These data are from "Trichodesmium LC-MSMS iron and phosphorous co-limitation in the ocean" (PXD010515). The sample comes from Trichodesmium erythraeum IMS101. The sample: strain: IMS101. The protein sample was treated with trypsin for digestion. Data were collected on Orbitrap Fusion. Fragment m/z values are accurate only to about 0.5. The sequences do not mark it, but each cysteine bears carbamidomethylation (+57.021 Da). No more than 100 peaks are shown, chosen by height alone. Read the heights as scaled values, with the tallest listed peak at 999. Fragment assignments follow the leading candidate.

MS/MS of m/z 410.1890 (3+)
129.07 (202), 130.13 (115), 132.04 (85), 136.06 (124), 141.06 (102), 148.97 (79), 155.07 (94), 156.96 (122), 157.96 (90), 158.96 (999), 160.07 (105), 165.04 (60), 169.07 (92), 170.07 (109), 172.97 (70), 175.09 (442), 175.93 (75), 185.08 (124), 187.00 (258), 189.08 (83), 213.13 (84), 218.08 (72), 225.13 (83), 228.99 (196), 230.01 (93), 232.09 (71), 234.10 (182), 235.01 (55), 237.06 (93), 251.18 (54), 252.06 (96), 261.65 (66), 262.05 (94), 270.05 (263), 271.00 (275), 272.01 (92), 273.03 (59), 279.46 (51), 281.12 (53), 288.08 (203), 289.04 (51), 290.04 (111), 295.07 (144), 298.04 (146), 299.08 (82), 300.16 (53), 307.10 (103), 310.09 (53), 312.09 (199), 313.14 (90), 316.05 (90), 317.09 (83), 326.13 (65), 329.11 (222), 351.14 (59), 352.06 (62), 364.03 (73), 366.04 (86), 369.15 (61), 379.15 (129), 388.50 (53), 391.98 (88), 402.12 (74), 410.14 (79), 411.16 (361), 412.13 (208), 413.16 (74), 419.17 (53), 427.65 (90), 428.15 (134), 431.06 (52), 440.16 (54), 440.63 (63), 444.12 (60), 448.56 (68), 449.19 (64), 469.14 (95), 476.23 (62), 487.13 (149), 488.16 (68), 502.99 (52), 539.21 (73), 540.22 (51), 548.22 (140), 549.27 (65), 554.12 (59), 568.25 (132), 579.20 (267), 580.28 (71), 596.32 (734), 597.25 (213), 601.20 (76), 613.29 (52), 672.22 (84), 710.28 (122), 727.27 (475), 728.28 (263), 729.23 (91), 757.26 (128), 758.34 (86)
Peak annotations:
175.09,y1+
312.09,y2+
539.21,y4+
596.32,y5+
727.27,y6+
187.00,b2+
316.05,b3+
295.07,y2-NH3+
298.04,b3-H2O+
672.22,b6-H2O+
288.08,a3+
158.96,W immonium
597.25,y5+ isotope
728.28,y6+ isotope
Peptide candidates:
1. DAEWMGQVHR (0.99)
Theoretical neutral mass: 1227.5455 Da | Precursor mass error: -0.3 ppm | Intensity explained: 34% | Bond coverage: 7 of 9 | Protein's organism: Trichodesmium erythraeum